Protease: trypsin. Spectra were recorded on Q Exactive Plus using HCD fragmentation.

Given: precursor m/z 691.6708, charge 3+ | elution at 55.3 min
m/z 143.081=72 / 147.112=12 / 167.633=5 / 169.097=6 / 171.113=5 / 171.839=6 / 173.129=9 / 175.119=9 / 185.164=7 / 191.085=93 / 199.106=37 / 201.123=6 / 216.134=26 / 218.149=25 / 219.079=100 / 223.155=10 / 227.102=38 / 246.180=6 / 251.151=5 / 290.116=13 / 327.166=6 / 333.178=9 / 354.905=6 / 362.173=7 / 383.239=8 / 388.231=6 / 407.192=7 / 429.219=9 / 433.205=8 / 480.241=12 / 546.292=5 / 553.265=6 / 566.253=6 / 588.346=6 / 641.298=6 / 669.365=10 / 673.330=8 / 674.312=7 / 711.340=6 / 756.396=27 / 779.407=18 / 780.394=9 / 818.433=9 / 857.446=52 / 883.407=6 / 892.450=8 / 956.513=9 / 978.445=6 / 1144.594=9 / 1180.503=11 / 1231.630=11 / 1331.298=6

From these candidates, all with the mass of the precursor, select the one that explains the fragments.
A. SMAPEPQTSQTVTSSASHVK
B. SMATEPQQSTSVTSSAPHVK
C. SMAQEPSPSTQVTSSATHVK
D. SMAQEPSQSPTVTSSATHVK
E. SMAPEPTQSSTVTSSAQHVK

E fits best. How many b and y ions does each candidate match? 9 for A, 6 for B, 6 for C, 6 for D and 12 for E.

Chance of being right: 0.99
Assigned peaks: y1 (147.11), int. AP (169.10), int. PT-CO (171.11), int. TV-CO (173.13), a2 (191.09), int. PT (199.11), int. TV (201.12), b2 (219.08), int. PE (227.10), y2 (246.18), b3 (290.12), int. PTQ (327.17), y3 (383.24), int. PEPTQ (553.27), y6 (669.37), y7 (756.40), y8 (857.45), y17++ (892.45), y9 (956.51), y11 (1144.59), y12 (1231.63)